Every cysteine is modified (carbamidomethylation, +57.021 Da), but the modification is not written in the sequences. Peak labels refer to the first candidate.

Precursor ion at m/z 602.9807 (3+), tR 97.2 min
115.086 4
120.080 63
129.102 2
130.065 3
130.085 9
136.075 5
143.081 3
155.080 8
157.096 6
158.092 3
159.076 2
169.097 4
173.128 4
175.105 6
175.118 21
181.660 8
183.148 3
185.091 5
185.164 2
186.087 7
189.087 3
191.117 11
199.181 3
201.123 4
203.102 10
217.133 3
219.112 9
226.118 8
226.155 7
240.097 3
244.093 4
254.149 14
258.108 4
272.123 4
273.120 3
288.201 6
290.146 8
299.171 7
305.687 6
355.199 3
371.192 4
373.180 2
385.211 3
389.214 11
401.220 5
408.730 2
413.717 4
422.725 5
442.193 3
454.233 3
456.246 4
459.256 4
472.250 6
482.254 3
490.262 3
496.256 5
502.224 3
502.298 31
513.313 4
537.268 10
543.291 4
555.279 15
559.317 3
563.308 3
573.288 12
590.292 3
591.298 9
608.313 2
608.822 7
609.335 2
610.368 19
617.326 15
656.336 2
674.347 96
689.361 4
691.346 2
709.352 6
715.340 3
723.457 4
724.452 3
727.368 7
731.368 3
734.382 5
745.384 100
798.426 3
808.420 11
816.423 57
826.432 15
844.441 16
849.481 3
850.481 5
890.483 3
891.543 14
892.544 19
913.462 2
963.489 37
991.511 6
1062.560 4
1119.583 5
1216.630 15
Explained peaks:
175.118,y1
290.146,y2
389.214,y3
502.298,y4
617.326,y5
674.347,y6
816.423,y8
963.489,y9
482.254,y9^2+
1119.583,y11
1216.630,y12
608.822,y12^2+
203.102,b2
591.298,b6
844.441,b9
991.511,b10
1062.560,b11
158.092,y1-NH3
273.120,y2-NH3
656.336,y6-H2O
185.091,b2-H2O
272.123,b3-H2O
573.288,b6-H2O
727.368,b8-H2O
826.432,b9-H2O
175.105,a2
563.308,a6
115.086,AA-CO internal
129.102,GV-CO internal
143.081,AA internal
155.080,PG internal
157.096,GV internal
173.128,SL-CO internal
189.087,TS internal
191.117,FA-CO internal
201.123,SL internal
219.112,FA internal
244.093,AGD internal
254.149,PGV internal
355.199,SLPG internal
385.211,GDLV internal
401.220,PGVF internal
543.291,PGVFAA internal
120.080,imm. F
Rank 1: TTSTSLPGVFAAGDLVDR (confidence 0.99)
Mods: none
Error: +2.4 ppm
Intensity explained: 59%
Bond coverage: 12 of 17
Organism: Mycobacterium tuberculosis
Neutral mass: 1805.920 Da

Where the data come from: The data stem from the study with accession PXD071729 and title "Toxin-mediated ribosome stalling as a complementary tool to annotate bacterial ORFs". This sample is of Mycobacterium tuberculosis H37Rv origin. The digestion used trypsin. The mass spectrometer was Orbitrap Eclipse.